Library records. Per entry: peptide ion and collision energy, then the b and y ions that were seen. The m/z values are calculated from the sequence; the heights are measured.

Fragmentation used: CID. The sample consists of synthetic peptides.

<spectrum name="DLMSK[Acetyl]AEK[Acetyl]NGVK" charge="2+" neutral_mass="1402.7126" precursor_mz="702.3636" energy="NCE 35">
<MZ>229.1183 246.1812 344.6703 360.1588 417.2456 447.1908 479.2718 494.2444 522.7878 551.2659 579.7766 587.3511 588.3081 617.2963 629.3108 644.8501 688.3334 716.3937 787.4308 957.5364 987.4816 1044.5684 1101.5245 1158.5459 1257.6144</MZ>
<ab>1 14 2 69 2 1 2 1 2 1 21 5 5 4 16 3 37 100 3 1 1 29 1 20 57</ab>
<annotation>"b2" "y2" "b6^2+" "b3" "y4" "b4" "y8^2+" "b8^2+" "y9^2+" "b9^2+" "b10^2+" "y5" "y10^2+" "b5" "b11^2+" "y11^2+" "b6" "y6" "y7" "y8" "b8" "y9" "b9" "b10" "b11"</annotation>
</spectrum>

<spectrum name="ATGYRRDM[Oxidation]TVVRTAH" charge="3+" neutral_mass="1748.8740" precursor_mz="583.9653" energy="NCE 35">
<MZ>410.7067 484.2627 523.2584 682.3995 783.4471 789.4019 930.4825</MZ>
<ab>100 9 18 9 9 27 27</ab>
<annotation>"b7^2+" "y4" "y9^2+" "y6" "y7" "y13^2+" "y8"</annotation>
</spectrum>

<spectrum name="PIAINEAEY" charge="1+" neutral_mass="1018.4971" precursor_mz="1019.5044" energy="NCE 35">
<MZ>395.2653 509.3082 625.2464 638.3508 709.3879 738.3304 809.3676 838.4305 922.4517</MZ>
<ab>9 6 11 30 40 7 8 100 2</ab>
<annotation>"b4" "b5" "y5" "b6" "b7" "y6" "y7" "b8" "y8"</annotation>
</spectrum>

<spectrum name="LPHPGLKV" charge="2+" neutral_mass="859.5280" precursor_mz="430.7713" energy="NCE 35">
<MZ>211.1441 246.1812 257.1734 308.1843 325.7029 348.2030 372.2318 374.2292 416.2867 513.3395 615.3613 650.3984 743.4563 747.4512</MZ>
<ab>3 2 1 2 100 7 11 13 3 16 4 7 2 1</ab>
<annotation>"b2" "y2" "y5^2+" "b6^2+" "y6^2+" "b3" "b7^2+" "y7^2+" "y4" "y5" "b6" "y6" "b7" "y7"</annotation>
</spectrum>

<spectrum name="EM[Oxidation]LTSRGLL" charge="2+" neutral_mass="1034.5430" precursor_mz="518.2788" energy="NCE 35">
<MZ>245.1860 277.0853 302.2074 380.2398 390.1693 396.1895 452.7315 453.7575 458.3085 491.2170 545.3406 646.3882 734.3502 759.4723 791.3716 904.4557</MZ>
<ab>6 13 6 9 10 4 100 6 23 19 90 86 4 53 5 8</ab>
<annotation>"y2" "b2" "y3" "y7^2+" "b3" "b7^2+" "b8^2+" "y8^2+" "y4" "b4" "y5" "y6" "b6" "y7" "b7" "b8"</annotation>
</spectrum>

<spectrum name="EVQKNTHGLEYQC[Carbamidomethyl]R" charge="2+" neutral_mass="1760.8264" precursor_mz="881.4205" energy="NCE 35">
<MZ>335.1496 463.2082 568.7884 582.2667 599.3148 626.2715 639.2882 700.3624 703.3357 755.3141 767.3650 816.8992 837.4213 868.3982 925.4196 1007.5269 1062.4785 1136.5695 1163.5262 1277.5691 1299.6328 1405.6641 1427.6914</MZ>
<ab>4 5 4 4 7 28 5 7 20 16 15 55 100 16 68 8 36 31 32 45 4 5 3</ab>
<annotation>"y2" "y3" "b10^2+" "y9^2+" "b5" "y4" "y10^2+" "b6" "y11^2+" "y5" "y12^2+" "y13^2+" "b7" "y6" "y7" "b9" "y8" "b10" "y9" "y10" "b11" "y11" "b12"</annotation>
</spectrum>

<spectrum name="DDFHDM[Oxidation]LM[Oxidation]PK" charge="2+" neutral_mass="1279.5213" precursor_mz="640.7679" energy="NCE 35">
<MZ>244.1656 391.2010 452.2068 504.2850 515.1885 525.7410 567.7151 583.2545 630.2155 651.3204 766.3474 777.2509 890.3349 903.4063 1037.3702 1134.4231</MZ>
<ab>23 8 31 5 15 100 3 36 10 10 26 3 13 10 33 3</ab>
<annotation>"y2" "y3" "y7^2+" "y4" "b4" "y8^2+" "b9^2+" "y9^2+" "b5" "y5" "y6" "b6" "b7" "y7" "b8" "b9"</annotation>
</spectrum>

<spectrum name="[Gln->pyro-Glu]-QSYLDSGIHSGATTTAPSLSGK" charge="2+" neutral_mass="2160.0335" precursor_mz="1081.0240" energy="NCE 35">
<MZ>362.1347 404.2504 475.2187 491.2824 588.3351 589.3066 590.2457 650.7938 657.8361 659.3723 677.2777 714.3781 734.2991 742.8888 751.8416 760.4199 786.4048 835.8865 843.9183 847.3832 861.4677 879.4025 900.4603 935.9445 962.5153 981.9920 984.4421 1007.9713 1025.5081 1033.5524 1071.4741 1090.5739 1128.4956 1177.6060 1199.5327 1300.5804 1314.6648 1401.6281 1427.7489 1484.7704 1502.6758 1571.8024 1573.7129 1670.7656 1686.8293 1757.7977 1870.8817 1957.9138</MZ>
<ab>2 5 10 6 100 19 22 1 20 34 8 2 10 6 1 20 98 3 12 8 24 2 8 2 34 7 59 4 3 15 13 35 7 82 28 11 87 6 4 26 12 5 58 1 3 4 9 5</ab>
<annotation>"b3" "y4" "b4" "y5" "y6" "y13^2+" "b5" "b13^2+" "y14^2+" "y7" "b6" "y15^2+" "b7" "y16^2+" "b15^2+" "y8" "y17^2+" "b17^2+" "y18^2+" "b8" "y9" "b18^2+" "y19^2+" "b19^2+" "y10" "y20^2+" "b9" "b21^2+" "y21^2+" "y11" "b10" "y12" "b11" "y13" "b12" "b13" "y14" "b14" "y15" "y16" "b15" "y17" "b16" "b17" "y18" "b18" "b19" "b20"</annotation>
</spectrum>

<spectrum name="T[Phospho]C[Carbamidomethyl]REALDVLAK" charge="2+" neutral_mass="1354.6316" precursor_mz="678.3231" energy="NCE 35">
<MZ>218.1499 331.2340 365.2289 430.3024 498.1530 507.8008 513.2097 545.3293 587.8161 605.2703 627.1956 658.4134 729.4505 811.3168 858.4931 926.3438 1025.4122 1138.4962 1209.5333</MZ>
<ab>3 5 1 45 2 5 2 4 100 4 2 2 3 2 3 9 2 2 3</ab>
<annotation>"y2" "y3" "y7^2+" "y4" "b3" "y9^2+" "b8^2+" "y5" "y10^2+" "b10^2+" "b4" "y6" "y7" "b6" "y8" "b7" "b8" "b9" "b10"</annotation>
</spectrum>